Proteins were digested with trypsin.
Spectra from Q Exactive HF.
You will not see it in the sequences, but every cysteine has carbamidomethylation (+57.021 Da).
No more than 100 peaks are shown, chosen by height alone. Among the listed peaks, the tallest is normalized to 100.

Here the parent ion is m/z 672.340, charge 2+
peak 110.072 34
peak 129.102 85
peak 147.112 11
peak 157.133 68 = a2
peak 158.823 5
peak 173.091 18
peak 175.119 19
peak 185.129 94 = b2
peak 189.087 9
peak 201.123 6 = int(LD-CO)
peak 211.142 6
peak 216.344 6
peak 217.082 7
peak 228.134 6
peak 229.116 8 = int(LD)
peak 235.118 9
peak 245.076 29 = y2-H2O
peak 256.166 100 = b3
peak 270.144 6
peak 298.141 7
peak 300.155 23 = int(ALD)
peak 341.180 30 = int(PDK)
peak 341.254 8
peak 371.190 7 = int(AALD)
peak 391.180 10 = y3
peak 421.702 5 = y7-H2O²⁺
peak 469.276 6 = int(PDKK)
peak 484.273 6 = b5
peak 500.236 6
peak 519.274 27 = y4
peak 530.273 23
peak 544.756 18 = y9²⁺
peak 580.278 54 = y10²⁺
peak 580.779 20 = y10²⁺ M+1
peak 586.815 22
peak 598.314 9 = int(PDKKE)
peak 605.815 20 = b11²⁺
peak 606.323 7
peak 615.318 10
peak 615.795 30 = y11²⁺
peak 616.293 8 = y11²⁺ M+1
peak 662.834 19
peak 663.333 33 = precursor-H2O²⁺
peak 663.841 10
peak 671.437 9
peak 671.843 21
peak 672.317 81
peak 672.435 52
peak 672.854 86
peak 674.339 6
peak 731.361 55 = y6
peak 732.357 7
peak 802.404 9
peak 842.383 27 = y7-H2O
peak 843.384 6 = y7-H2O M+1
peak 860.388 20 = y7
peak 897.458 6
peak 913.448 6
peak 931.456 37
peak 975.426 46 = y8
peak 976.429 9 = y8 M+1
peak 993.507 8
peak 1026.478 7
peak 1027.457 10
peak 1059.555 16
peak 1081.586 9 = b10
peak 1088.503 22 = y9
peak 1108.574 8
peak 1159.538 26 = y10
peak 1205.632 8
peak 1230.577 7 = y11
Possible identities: {"LAALDEPDKKED": 0.99}
Molecular formula: C57H94N14O23 | Calculated mass: 1342.6616 Da | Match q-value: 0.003 | Observed mass: 1342.665 Da